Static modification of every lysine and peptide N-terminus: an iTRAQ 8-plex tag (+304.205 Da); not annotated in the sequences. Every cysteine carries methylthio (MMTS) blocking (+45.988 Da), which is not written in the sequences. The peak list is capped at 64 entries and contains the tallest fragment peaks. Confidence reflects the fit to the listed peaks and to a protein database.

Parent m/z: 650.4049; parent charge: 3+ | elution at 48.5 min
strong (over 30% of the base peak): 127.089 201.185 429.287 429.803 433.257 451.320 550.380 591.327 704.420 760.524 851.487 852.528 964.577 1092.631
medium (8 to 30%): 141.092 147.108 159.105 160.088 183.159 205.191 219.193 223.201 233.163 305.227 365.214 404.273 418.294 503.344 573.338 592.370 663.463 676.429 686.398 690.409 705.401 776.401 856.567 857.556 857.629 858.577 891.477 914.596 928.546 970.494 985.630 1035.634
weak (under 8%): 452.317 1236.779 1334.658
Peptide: QGTIFLAGPPLVK (prob. 99%)
PTMs: only the fixed ones
Elemental formula: C78[13C]14H153N21[15N]2O22
Calculated mass: 1948.1971 Da
Error: -2.2 ppm
Matched intensity: 47%
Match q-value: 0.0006
From protein: Methylcrotonoyl-CoA carboxylase beta chain, mitochondrial (MCCC2, Q9HCC0)
Protein positions: 236-248
Species: Homo sapiens
Observed mass: 1948.193 Da
Order not shown by the fragments: Q1-I4
Marked peaks:
365.214 → int GPPL
429.287 → y5++
451.320 → y1
550.380 → y2
573.338 → b3-H2O
663.463 → y3
676.429 → a4
704.420 → b4
760.524 → y4
851.487 → b5
914.596 → y6
964.577 → b6
985.630 → y7
1035.634 → b7
1092.631 → b8

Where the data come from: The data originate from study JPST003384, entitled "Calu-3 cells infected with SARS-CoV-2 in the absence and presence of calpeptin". Derived from Homo sapiens. Conditions of this sample: strain: Calu-3; material: cells. The proteins underwent trypsin digestion. Recorded on TripleTOF 5600.